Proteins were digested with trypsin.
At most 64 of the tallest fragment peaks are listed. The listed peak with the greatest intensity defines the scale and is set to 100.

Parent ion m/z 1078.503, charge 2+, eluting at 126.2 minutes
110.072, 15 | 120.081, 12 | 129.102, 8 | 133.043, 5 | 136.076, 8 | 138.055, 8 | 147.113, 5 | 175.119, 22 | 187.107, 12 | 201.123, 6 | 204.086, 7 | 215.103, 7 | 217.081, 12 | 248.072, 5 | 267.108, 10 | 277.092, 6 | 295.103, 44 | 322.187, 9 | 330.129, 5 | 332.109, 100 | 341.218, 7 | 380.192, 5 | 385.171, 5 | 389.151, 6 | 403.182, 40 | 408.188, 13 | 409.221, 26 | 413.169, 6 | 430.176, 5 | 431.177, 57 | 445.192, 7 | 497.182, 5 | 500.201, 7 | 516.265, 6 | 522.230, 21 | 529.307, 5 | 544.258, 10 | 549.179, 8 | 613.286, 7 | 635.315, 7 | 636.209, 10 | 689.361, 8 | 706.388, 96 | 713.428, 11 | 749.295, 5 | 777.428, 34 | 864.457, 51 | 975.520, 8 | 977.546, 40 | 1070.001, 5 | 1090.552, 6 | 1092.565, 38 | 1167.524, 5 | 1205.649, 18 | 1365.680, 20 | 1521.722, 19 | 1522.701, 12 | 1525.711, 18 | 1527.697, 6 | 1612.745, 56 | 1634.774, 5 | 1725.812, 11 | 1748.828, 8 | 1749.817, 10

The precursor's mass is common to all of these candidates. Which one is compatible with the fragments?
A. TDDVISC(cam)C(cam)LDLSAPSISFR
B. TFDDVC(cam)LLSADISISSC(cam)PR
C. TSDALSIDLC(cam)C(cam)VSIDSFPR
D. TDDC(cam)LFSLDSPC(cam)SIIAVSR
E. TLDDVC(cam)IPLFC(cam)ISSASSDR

A - TDDVISC(cam)C(cam)LDLSAPSISFR. Matching the b and y ions to the spectrum gives 17 for A, 1 for B, 1 for C, 3 for D and 4 for E.

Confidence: very strong
Ion assignments: {"Imm-F": 120.081, "Imm-C(cam)": 133.043, "y1": 175.119, "internal-DV-CO": 187.107, "internal-IS": 201.123, "internal-DV": 215.103, "b2": 217.081, "internal-SC(cam)": 248.072, "y2": 322.187, "internal-DDV": 330.129, "b3": 332.109, "internal-C(cam)LD": 389.151, "a4": 403.182, "y3": 409.221, "b4-H2O": 413.169, "b4": 431.177, "a5": 516.265, "b5": 544.258, "internal-C(cam)C(cam)LD": 549.179, "b6-H2O": 613.286, "y6-NH3": 689.361, "y6": 706.388, "y7": 777.428, "y8": 864.457, "y9": 977.546, "y10": 1092.565, "y11": 1205.649, "y12": 1365.680, "y13": 1525.711, "y14": 1612.745, "y15": 1725.812}